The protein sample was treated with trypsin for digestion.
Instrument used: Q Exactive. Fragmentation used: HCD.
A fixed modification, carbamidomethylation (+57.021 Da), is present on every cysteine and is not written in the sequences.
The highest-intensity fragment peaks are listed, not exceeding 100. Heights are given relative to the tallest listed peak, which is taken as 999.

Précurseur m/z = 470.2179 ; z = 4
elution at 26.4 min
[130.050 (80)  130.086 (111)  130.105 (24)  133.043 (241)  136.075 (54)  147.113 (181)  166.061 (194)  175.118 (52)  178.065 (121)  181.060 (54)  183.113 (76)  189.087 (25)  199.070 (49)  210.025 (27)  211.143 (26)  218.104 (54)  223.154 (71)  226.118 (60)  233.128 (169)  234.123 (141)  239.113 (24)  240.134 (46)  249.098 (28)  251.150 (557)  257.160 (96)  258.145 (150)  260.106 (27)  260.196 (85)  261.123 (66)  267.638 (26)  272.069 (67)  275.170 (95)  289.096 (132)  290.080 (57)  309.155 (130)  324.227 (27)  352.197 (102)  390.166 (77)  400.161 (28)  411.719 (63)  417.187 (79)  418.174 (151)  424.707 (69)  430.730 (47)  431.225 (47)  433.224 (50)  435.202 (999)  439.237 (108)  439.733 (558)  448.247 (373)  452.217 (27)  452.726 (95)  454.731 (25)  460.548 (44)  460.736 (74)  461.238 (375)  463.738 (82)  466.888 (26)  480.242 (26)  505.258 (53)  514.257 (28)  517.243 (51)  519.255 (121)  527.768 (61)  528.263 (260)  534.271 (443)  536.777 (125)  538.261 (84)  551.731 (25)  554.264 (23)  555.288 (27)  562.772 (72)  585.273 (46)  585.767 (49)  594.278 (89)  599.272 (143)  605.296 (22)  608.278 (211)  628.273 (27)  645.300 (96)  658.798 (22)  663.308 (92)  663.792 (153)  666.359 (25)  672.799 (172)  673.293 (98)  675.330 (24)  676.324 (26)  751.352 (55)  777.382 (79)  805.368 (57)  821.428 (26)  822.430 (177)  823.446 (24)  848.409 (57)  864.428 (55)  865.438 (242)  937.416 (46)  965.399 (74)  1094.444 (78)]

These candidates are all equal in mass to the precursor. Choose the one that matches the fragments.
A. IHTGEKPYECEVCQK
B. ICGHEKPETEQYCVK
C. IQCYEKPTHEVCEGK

A.

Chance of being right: 0.99
Fragment assignments:
mz,ion
147.113,y(1)
275.170,y(2)
435.202,y(3)
218.104,y(3)^2
534.271,y(4)
267.638,y(4)^2
663.308,y(5)
251.150,b(2)
352.197,b(3)
538.261,b(5)
666.359,b(6)
463.738,b(8)^2
528.263,b(9)^2
608.278,b(10)^2
672.799,b(11)^2
130.086,y(1)-NH3
257.160,y(2)-H2O
258.145,y(2)-NH3
418.174,y(3)-NH3
517.243,y(4)-NH3
645.300,y(5)-H2O
454.731,b(8)-H2O^2
519.255,b(9)-H2O^2
599.272,b(10)-H2O^2
663.792,b(11)-H2O^2
223.154,a(2)
233.128,int PY-CO
239.113,int HT
260.106,int VC
261.123,int PY
272.069,int EC-H2O
289.096,int CQ
290.080,int EC
390.166,int PYE
133.043,immonium C(cam)
136.075,immonium Y